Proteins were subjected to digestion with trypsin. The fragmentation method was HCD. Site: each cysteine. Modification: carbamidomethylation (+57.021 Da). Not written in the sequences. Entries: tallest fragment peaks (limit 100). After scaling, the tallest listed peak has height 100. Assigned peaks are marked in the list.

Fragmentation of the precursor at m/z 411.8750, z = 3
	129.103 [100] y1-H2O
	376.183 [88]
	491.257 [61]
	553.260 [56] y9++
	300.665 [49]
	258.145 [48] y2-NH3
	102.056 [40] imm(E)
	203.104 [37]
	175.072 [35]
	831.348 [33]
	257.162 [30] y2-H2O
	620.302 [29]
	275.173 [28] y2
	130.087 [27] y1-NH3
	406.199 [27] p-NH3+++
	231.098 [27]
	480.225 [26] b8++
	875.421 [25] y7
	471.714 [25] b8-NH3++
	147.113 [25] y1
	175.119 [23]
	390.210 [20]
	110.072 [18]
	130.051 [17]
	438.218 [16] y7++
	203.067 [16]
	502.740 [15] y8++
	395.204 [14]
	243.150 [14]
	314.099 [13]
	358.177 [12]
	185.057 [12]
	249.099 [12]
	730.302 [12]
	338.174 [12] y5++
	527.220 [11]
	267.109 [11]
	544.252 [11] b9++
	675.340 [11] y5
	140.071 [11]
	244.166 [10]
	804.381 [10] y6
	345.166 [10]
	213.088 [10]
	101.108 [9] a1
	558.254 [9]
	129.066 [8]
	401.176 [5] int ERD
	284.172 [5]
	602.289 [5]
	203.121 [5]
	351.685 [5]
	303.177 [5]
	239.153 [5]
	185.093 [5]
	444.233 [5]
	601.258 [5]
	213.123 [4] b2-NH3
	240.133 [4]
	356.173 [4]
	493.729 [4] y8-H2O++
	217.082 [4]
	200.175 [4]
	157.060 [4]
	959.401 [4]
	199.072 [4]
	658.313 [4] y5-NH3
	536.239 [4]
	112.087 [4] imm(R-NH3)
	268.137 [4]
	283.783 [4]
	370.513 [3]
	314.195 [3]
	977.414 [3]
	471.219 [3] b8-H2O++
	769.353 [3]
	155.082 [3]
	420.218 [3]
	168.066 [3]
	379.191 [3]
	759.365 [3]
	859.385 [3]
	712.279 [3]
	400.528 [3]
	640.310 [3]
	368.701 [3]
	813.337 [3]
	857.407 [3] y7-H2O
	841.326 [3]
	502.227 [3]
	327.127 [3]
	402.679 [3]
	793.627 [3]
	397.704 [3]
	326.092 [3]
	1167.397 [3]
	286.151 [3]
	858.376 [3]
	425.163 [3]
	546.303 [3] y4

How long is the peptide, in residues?
10 residues in total.

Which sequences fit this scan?
KTEAEERDQK - 99%

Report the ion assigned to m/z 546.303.
What appears at m/z 546.303 is y4, namely the last 4 residues (RDQK), charge 1+.

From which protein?
Protein RRP5 homolog (PDCD11, Q14690), residues 1421 to 1430.

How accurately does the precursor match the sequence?
By calculation the m/z is 411.8738, which means an error of +2.8 ppm.

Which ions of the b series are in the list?
b8 and b9.